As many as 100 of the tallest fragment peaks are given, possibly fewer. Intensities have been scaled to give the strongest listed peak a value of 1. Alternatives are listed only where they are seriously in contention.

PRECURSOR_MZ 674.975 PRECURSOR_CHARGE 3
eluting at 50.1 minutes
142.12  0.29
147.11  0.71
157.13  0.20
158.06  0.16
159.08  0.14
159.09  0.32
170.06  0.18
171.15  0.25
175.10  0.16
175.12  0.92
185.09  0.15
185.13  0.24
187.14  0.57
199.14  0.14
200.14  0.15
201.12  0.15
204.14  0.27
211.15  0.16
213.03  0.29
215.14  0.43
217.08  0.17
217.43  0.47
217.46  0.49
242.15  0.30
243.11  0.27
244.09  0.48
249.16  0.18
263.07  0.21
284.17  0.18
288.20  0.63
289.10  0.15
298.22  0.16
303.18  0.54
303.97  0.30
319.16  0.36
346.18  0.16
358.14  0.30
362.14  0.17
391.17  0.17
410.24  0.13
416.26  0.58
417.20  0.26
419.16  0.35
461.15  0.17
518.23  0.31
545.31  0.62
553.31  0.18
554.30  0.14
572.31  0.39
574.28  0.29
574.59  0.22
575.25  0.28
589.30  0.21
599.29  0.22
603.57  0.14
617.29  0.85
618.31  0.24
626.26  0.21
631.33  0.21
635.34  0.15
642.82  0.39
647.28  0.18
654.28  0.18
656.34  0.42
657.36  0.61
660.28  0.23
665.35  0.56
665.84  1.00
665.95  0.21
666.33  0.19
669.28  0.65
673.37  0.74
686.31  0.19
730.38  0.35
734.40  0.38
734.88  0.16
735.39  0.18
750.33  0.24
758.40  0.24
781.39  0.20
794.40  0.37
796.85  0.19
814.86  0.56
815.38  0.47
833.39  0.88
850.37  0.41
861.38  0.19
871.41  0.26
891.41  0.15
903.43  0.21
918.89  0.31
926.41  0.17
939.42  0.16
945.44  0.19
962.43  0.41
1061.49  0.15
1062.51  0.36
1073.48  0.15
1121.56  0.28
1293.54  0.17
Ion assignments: y1 = 175.12; y6 = 833.39; b6 = 617.29; y5 = 673.37; y4 = 545.31; y3 = 416.26; y2 = 303.18; y6-H2O = 815.38; y5-NH3 = 656.34; y7 = 962.43; b7 = 730.38; int. VM[Oxidation]DG = 419.16; b5 = 518.23; y6++ = 417.20; a2 = 171.15; b6-H2O = 599.29; y10++ = 647.28; int. VM[Oxidation]D = 362.14; y10 = 1293.54; int. SDEE = 461.15; b3 = 346.18; y8-H2O = 1073.48; b10 = 1061.49; b2 = 199.14
Interpretation: VVM[Oxidation]DGVISDEEC[Carbamidomethyl]QELQR
P(correct): 99%
Modifications: oxidation on M3 and carbamidomethylation on C12; Molecular formula: C81H135N23O33S2; Calculated mass: 2021.9034 Da; Cleavages seen: 12 of 16; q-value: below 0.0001; Protein: procollagen-proline 3-dioxygenase (P3H1, A4FUY3); Protein positions: 472-488; Protein's organism: Bos taurus; Order not shown by the fragments: D4-G5, S8-E10

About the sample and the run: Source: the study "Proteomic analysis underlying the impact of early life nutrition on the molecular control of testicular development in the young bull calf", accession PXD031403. Organism(s): Bos taurus. Sample conditions: material: testes parenchyma. Cleaved with trypsin. Precursors were fragmented using HCD; instrument: Q Exactive.